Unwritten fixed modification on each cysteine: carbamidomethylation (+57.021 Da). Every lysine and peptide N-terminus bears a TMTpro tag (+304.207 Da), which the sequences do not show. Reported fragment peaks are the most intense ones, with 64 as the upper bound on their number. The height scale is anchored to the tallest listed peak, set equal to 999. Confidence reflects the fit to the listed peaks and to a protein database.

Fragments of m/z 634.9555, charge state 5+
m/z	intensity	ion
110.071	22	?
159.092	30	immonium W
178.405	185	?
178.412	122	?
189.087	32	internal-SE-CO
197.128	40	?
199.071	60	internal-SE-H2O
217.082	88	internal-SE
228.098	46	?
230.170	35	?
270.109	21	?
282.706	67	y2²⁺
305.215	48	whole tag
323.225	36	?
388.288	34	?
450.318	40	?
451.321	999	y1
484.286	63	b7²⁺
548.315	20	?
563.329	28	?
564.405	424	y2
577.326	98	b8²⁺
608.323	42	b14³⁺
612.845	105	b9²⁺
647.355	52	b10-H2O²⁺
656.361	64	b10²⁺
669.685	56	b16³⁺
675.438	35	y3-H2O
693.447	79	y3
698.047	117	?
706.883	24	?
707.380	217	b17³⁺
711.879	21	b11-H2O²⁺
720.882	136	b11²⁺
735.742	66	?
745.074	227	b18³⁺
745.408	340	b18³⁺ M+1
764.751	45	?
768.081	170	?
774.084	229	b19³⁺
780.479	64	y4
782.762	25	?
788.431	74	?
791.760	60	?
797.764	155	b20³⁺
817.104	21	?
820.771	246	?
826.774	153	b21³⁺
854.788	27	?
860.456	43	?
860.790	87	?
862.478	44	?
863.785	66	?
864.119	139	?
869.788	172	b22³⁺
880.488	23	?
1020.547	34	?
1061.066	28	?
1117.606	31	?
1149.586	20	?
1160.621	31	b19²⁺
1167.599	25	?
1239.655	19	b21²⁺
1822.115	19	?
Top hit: GR[Methyl]GPPPSWASEPERPSILSASELK 80%

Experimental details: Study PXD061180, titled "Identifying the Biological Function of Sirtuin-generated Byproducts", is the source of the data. In terms of species, the sample is from Homo sapiens. The protease used was trypsin. Acquisition details: instrument Orbitrap Fusion Lumos, fragmentation HCD.